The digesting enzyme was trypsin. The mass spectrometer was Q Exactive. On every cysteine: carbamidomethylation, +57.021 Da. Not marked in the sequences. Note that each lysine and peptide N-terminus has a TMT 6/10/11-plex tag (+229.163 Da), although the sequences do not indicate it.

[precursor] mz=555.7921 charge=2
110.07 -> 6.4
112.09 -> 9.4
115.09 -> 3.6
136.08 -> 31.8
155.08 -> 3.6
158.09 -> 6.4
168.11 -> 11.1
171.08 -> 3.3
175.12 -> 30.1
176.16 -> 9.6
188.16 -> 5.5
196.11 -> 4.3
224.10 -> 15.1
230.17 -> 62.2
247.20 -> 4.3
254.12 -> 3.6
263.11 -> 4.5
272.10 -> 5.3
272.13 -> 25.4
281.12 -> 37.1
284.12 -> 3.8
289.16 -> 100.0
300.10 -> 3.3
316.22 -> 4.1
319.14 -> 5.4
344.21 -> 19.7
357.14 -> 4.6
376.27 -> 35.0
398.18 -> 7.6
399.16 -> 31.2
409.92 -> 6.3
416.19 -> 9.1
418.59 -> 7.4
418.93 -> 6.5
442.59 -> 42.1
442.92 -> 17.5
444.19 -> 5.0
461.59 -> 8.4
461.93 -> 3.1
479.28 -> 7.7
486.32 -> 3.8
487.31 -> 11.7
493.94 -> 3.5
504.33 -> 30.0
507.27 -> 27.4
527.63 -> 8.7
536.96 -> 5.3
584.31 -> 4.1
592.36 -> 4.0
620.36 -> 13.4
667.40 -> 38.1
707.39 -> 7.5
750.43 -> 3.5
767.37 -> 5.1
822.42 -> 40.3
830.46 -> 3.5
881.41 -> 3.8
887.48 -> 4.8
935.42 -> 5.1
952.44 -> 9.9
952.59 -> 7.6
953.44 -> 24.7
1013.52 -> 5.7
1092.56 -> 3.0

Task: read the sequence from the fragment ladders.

From precursor m/z 555.7921 and charge 2+, the neutral mass comes to 1109.570 Da.

Here is the y series, read from the C-terminus and starting from water plus a proton (19.018):
y1 175.12: +156.10 = R
y2 289.16: +114.04 = N
y 767.37: +478.21 = unidentified residues
Gap between the last y ion and the whole peptide (MH+): 343.21 = N with the terminal +229.16

Series: b; read from: N-terminus; start: a proton (1.007):
b1 344.21: +343.20 = N with the terminal +229.16
b2 507.27: +163.06 = Y
b3 620.36: +113.09 = L/I
b4 707.39: +87.03 = S
b5 822.42: +115.03 = D
(MH+ - H2O) less the final b ion: 270.15 = a gap (could be N + R, in either order)

The peptide that matches is NYISDNR, with a calculated mass of 1109.567 Da. These steps cannot tell L from I.

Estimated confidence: firm
Identified fragments: 112.09 (immonium R-NH3), 136.08 (immonium Y), 158.09 (y1-NH3), 175.12 (y1), 230.17 (cleaved tag), 272.13 (y2-NH3), 289.16 (y2), 316.22 (a1), 344.21 (b1), 479.28 (a2), 507.27 (b2), 592.36 (a3), 620.36 (b3), 707.39 (b4), 767.37 (y6), 822.42 (b5)